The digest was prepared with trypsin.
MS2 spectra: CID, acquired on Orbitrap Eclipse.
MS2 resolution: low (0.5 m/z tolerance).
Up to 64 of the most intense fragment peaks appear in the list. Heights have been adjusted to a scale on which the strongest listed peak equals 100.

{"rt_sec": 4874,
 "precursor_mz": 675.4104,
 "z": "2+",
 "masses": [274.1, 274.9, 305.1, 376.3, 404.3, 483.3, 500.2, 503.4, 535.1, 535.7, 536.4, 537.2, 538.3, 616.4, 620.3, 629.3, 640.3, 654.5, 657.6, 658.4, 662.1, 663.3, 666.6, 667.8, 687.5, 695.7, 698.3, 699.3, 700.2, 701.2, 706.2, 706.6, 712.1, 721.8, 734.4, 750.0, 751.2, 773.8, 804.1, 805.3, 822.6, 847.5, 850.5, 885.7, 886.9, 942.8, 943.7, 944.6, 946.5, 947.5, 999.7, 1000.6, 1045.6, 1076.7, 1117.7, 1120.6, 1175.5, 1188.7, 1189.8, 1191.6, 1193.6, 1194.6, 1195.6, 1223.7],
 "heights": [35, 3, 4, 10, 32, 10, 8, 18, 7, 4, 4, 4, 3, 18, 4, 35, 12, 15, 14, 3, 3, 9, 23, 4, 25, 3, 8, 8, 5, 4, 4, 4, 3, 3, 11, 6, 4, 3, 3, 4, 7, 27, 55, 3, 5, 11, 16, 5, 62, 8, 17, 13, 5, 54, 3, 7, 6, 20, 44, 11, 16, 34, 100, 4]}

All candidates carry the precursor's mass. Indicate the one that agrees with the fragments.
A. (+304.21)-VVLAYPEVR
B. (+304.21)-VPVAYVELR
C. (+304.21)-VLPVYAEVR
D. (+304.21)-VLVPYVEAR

A, i.e. (+304.21)-VVLAYPEVR.

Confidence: almost certain
Fragment matches:
- 274.1: y(2)+
- 500.2: y(4)+
- 663.3: y(5)+
- 734.4: y(6)+
- 847.5: y(7)+
- 946.5: y(8)+
- 404.3: b(1)+
- 503.4: b(2)+
- 616.4: b(3)+
- 687.5: b(4)+
- 850.5: b(5)+
- 1076.7: b(7)+
- 376.3: a(1)+
- 822.6: a(5)+
- 666.6: precursor-H2O++